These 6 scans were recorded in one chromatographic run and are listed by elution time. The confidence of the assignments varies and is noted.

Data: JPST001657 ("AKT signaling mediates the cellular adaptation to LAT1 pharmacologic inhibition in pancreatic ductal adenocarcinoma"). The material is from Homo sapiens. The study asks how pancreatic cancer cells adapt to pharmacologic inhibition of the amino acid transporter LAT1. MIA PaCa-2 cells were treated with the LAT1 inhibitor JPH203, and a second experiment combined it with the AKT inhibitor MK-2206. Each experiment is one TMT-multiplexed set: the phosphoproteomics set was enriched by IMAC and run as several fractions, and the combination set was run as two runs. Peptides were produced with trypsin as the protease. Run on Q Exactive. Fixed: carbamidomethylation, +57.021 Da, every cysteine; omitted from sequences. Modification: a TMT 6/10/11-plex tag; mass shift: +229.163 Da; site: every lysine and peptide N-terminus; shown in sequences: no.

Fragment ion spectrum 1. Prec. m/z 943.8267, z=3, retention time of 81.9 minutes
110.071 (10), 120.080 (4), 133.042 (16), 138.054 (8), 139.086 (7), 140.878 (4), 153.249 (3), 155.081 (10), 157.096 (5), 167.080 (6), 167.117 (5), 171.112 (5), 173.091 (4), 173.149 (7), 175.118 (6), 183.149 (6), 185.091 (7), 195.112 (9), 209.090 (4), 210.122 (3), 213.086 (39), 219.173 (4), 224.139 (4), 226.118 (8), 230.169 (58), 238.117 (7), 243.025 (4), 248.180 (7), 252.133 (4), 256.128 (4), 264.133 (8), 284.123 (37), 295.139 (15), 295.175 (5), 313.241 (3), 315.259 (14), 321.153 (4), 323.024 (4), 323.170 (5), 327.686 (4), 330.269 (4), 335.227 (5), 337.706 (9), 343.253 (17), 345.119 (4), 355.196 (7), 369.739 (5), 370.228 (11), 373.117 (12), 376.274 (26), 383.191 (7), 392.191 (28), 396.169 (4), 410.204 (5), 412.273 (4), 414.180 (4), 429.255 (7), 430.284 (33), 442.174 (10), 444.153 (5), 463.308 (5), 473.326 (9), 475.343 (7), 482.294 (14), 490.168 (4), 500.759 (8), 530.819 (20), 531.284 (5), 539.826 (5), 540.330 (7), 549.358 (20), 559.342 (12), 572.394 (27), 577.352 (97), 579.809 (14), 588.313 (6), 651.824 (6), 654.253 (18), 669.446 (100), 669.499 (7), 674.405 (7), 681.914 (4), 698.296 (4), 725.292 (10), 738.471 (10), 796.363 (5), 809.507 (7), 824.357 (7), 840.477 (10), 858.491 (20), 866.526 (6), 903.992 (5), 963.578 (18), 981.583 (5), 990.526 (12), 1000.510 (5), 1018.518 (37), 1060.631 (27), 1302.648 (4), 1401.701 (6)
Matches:
#1 ISFPPSCPDAVVATPPGAS[+79.9663]PPVK (0.99)
Theoretical neutral mass: 2828.4589 Da
From protein: Actin filament-associated protein 1-like 2 (AFAP1L2, Q8N4X5)
Peaks accounted for: 120.080 [imm(F)]; 133.042 [imm(C(cam))]; 155.081 [int. PG]; 157.096 [int. PS-CO]; 167.080 [int. PS-H2O]; 167.117 [int. PP-CO]; 171.112 [int. AV]; 173.091 [int. AT]; 185.091 [int. PS]; 195.112 [int. PP]; 213.086 [int. PD]; 226.118 [int. PGA]; 230.169 [cleaved tag]; 252.133 [int. PPG]; 284.123 [int. PDA]; 315.259 [a1]; 323.170 [int. PPGA]; 335.227 [y4^2+]; 343.253 [b1]; 345.119 [int. PSC]; 369.739 [y5-H3PO4^2+]; 373.117 [int. CPD]; 376.274 [y1]; 383.191 [int. PDAV]; 412.273 [b2-H2O]; 430.284 [b2]; 442.174 [int. PPSC]; 444.153 [int. CPDA]; 475.343 [y2]; 482.294 [y8-H3PO4^2+]; 490.168 [int. PPGAS[+79.9663]]; 530.819 [y9-H3PO4^2+]; 531.284 [y8^2+]; 549.358 [a3]; 559.342 [b3-H2O]; 572.394 [y3]; 577.352 [b3]; 579.809 [y9^2+]; 654.253 [int. PPSCPD]; 669.446 [y4]; 674.405 [b4]; 738.471 [y5-H3PO4]; 809.507 [y6-H3PO4]; 840.477 [b6-H2O]; 858.491 [b6]; 866.526 [y7-H3PO4]; 963.578 [y8-H3PO4]; 990.526 [a7]; 1000.510 [b7-H2O]; 1018.518 [b7]; 1060.631 [y9-H3PO4]

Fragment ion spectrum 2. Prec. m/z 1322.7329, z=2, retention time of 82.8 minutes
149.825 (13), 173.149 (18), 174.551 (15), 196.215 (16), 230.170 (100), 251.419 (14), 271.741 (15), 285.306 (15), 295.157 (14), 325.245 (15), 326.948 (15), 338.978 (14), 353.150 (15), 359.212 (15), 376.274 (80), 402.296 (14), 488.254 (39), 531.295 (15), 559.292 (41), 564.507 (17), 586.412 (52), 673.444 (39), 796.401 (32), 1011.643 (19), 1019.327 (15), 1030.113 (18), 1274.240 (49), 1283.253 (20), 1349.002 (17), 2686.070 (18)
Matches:
#1 EEAPAS[+79.9663]PLRPLYPQISPLK (0.85)
#2 something unlisted (0.15)
Theoretical neutral mass: 2643.4443 Da
From protein: Forkhead box protein K1 (FOXK1, P85037)
Peaks accounted for: 230.170 [cleaved tag]; 359.212 [b1]; 376.274 [y1]; 488.254 [b2]; 531.295 [a3]; 559.292 [b3]; 586.412 [y3]; 673.444 [y4]; 796.401 [b6-H3PO4]; 1011.643 [y7]; 1030.113 [y17-H3PO4^2+]

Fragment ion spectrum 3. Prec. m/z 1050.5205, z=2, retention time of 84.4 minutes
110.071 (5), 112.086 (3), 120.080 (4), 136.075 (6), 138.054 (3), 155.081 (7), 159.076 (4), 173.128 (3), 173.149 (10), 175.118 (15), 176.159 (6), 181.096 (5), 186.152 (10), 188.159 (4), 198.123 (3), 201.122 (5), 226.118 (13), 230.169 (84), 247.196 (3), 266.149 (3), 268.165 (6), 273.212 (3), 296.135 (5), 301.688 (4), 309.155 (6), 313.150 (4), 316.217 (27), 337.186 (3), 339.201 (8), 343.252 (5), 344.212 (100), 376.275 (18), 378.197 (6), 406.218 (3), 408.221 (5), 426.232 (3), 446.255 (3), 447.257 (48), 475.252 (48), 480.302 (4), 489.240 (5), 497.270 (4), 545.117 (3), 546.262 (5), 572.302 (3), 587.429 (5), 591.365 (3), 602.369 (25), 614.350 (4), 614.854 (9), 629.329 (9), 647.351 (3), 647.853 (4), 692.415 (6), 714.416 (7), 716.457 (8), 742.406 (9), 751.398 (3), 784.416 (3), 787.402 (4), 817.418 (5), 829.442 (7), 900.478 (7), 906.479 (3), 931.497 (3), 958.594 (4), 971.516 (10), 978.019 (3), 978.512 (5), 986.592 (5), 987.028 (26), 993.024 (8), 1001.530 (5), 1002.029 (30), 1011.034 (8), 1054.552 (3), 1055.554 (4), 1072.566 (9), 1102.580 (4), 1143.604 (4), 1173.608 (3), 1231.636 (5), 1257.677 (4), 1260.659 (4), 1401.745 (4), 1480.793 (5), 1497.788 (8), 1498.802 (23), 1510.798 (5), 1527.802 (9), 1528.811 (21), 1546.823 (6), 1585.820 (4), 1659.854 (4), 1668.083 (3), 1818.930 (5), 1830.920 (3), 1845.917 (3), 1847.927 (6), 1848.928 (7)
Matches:
#1 NMPGLSAATLASLGGTSS[+79.9663]R (0.50)
#2 NMPGLSAATLASLGGTS[+79.9663]SR (0.30)
#3 NMPGLSAATLASLGGT[+79.9663]SSR (0.20)
The doubt is over which residue is modified.
From protein: Leucine-rich repeat flightless-interacting protein 1 (LRRFIP1, Q32MZ4)
Peaks accounted for (first sequence): 112.086 [imm(R-NH3)]; 175.118 [y1]; 230.169 [cleaved tag]; 268.165 [int. PGL]; 316.217 [a1]; 344.212 [b1]; 426.232 [int. PGLSA]; 447.257 [a2]; 475.252 [b2]; 489.240 [y5-H3PO4]; 497.270 [int. PGLSAA]; 546.262 [y6-H3PO4]; 572.302 [b3]; 629.329 [b4]; 714.416 [a5]; 742.406 [b5]; 817.418 [y9-H3PO4]; 829.442 [b6]; 900.478 [b7]; 971.516 [b8]; 1001.530 [parent-H3PO4^2+]; 1054.552 [b9-H2O]; 1055.554 [b9-H2O isotope]; 1072.566 [b9]; 1102.580 [y12-H3PO4]; 1173.608 [y13-H3PO4]; 1260.659 [y14-H3PO4]; 1527.802 [y17-H3PO4]

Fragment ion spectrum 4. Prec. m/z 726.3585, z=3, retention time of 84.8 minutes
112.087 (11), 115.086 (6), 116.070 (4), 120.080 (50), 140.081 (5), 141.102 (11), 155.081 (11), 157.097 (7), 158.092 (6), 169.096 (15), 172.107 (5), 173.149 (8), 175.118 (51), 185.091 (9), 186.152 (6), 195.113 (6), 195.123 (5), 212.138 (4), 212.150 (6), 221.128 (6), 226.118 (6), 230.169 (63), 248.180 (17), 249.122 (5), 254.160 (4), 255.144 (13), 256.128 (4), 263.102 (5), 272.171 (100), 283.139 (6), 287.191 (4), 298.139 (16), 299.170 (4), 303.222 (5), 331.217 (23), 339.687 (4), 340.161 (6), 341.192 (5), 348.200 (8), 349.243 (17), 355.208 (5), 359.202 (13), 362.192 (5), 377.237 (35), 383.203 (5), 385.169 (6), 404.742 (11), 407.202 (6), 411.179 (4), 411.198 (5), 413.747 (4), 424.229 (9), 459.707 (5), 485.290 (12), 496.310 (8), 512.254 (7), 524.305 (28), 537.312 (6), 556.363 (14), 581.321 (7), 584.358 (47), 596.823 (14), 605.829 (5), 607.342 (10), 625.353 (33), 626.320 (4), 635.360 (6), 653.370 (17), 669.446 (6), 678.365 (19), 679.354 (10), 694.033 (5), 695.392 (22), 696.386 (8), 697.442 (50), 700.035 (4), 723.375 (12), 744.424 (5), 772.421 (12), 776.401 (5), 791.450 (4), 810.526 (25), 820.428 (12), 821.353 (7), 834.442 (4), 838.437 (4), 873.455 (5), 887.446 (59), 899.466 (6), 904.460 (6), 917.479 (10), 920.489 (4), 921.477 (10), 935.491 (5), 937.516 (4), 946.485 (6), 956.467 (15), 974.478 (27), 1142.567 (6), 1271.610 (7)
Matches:
#1 FFTFDSPAELPSRT[+79.9663]PR (0.95)
Theoretical neutral mass: 2176.0557 Da
From protein: Torsin-4A (TOR4A, Q9NXH8)
Peaks accounted for: 112.087 [imm(R-NH3)]; 120.080 [imm(F)]; 141.102 [int. PA-CO]; 157.097 [int. SP-CO]; 158.092 [y1-NH3]; 169.096 [int. PA]; 175.118 [y1]; 185.091 [int. SP]; 221.128 [int. FT-CO]; 230.169 [cleaved tag]; 249.122 [int. FT]; 254.160 [y2-H2O]; 255.144 [y2-NH3]; 256.128 [int. SPA]; 263.102 [int. FD]; 272.171 [y2]; 298.139 [int. PAE]; 341.192 [int. PSR]; 348.200 [y6-H3PO4^2+]; 349.243 [a1]; 355.208 [y3-H3PO4]; 377.237 [b1]; 385.169 [int. SPAE]; 404.742 [y7-H3PO4^2+]; 496.310 [a2]; 524.305 [b2]; 596.823 [y11-H3PO4^2+]; 607.342 [b3-H2O]; 625.353 [b3]; 695.392 [y6-H3PO4]; 744.424 [a4]; 772.421 [b4]; 887.446 [b5]; 904.460 [b14-H3PO4^2+]; 937.516 [y8-H3PO4]; 946.485 [a6]; 956.467 [b6-H2O]; 974.478 [b6]; 1142.567 [b8]; 1271.610 [b9]

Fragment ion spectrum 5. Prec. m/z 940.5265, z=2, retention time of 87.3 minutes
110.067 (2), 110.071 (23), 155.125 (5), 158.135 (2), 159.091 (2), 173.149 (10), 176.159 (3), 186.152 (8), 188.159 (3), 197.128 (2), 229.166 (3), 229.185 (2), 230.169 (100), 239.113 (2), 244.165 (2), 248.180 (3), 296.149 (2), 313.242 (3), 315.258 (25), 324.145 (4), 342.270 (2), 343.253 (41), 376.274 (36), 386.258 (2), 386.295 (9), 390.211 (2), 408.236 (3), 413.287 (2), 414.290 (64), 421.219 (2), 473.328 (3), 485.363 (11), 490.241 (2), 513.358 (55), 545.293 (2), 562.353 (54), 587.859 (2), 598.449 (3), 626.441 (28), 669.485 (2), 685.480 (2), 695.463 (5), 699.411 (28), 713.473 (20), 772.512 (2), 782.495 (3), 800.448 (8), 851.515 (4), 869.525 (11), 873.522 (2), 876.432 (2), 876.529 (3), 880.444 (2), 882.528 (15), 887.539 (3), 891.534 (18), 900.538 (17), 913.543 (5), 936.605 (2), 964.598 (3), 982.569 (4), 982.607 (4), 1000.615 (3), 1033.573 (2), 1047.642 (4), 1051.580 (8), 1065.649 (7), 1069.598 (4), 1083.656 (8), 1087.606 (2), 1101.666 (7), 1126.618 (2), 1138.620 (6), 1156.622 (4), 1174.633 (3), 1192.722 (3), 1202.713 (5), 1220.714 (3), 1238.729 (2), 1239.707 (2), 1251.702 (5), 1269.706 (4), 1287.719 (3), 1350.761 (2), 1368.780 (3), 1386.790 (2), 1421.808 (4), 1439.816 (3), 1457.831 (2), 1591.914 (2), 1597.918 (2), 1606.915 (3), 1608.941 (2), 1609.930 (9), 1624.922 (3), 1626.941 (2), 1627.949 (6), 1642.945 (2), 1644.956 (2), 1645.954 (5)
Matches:
#1 LAVLSSS[+79.9663]LTHWK (0.70)
#2 LAVLSS[+79.9663]SLTHWK (0.15)
#3 LAVLSSSLT[+79.9663]HWK (0.05)
#4 LAVLS[+79.9663]SSLTHWK (0.05)
The doubt is over which residue is modified.
From protein: Ragulator complex protein LAMTOR1 (LAMTOR1, Q6IAA8)
Peaks accounted for (first sequence): 110.071 [imm(H)]; 159.091 [imm(W)]; 230.169 [cleaved tag]; 239.113 [int. TH]; 296.149 [int. HW-CO]; 315.258 [a1]; 324.145 [int. HW]; 343.253 [b1]; 376.274 [y1]; 386.295 [a2]; 414.290 [b2]; 485.363 [a3]; 513.358 [b3]; 562.353 [y2]; 598.449 [a4]; 626.441 [b4]; 685.480 [a5]; 695.463 [b5-H2O]; 699.411 [y3]; 713.473 [b5]; 782.495 [b6-H2O]; 869.525 [b7-H3PO4]; 891.534 [parent-H3PO4^2+]; 913.543 [y5]; 982.569 [y6-H3PO4]; 982.607 [b8-H3PO4]; 1069.598 [y7-H3PO4]; 1083.656 [b9-H3PO4]; 1156.622 [y8-H3PO4]; 1220.714 [b10-H3PO4]; 1269.706 [y9-H3PO4]; 1368.780 [y10-H3PO4]; 1439.816 [y11-H3PO4]

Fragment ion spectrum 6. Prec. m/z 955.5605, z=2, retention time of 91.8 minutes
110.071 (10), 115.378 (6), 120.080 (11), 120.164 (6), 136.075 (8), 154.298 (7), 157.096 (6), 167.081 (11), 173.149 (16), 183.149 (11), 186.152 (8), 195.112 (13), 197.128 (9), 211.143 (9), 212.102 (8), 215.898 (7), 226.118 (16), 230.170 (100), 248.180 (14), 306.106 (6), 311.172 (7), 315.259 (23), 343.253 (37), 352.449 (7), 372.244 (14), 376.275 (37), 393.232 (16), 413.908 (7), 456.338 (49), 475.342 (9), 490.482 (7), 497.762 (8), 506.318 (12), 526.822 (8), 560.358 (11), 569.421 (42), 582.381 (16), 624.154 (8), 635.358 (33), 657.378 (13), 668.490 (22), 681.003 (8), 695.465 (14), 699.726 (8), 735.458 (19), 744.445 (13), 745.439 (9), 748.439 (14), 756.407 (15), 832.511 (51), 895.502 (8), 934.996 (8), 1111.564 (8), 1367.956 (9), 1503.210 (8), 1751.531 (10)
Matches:
#1 ILIVTQT[+79.9663]PPYVK (0.65)
#2 ILIVT[+79.9663]QTPPYVK (0.30)
The doubt is over which residue is modified.
From protein: La-related protein 1B (LARP1B, Q659C4)
Peaks accounted for (first sequence): 136.075 [imm(Y)]; 230.170 [cleaved tag]; 315.259 [a1]; 343.253 [b1]; 376.275 [y1]; 456.338 [b2]; 475.342 [y2]; 569.421 [b3]; 668.490 [b4]; 735.458 [y4]; 832.511 [y5]